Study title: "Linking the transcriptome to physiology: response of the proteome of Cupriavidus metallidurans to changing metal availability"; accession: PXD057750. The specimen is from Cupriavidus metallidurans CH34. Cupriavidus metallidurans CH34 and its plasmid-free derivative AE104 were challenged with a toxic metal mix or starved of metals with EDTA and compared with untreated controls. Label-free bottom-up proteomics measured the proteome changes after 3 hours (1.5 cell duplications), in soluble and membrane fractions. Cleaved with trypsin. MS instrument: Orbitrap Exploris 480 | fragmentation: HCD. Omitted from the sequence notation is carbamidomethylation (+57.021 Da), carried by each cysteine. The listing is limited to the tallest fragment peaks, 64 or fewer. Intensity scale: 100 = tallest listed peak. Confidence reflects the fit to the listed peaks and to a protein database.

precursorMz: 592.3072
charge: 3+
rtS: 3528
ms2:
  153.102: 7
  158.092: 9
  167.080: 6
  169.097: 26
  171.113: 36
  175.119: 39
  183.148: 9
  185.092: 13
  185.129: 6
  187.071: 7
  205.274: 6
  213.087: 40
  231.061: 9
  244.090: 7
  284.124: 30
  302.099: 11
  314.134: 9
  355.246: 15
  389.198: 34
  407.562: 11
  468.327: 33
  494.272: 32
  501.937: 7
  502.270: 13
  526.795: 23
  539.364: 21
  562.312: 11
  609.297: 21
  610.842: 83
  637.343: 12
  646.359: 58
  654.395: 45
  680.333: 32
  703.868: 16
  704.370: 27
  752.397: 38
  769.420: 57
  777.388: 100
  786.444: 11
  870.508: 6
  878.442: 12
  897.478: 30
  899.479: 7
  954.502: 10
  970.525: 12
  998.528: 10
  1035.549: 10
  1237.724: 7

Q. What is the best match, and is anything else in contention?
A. RVVIADDQTPADTAFR
Posterior probability: 0.99

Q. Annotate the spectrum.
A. 158.092 (y1-NH3+), 169.097 (internal PA), 175.119 (y1+), 185.129 (internal IA), 187.071 (internal AD), 231.061 (internal DD), 244.090 (internal DQ), 284.124 (internal PAD), 302.099 (internal ADD), 355.246 (b3+), 389.198 (y7++), 468.327 (b4+), 494.272 (y4+), 539.364 (b5+), 609.297 (y5+), 654.395 (b6+), 680.333 (y6+), 752.397 (b7-NH3+), 769.420 (b7+), 777.388 (y7+), 878.442 (y8+), 897.478 (b8+), 970.525 (a9+), 998.528 (b9+)

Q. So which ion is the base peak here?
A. Ion y7+ is the peak at m/z 777.388: the last 7 residues (PADTAFR), charge 1+.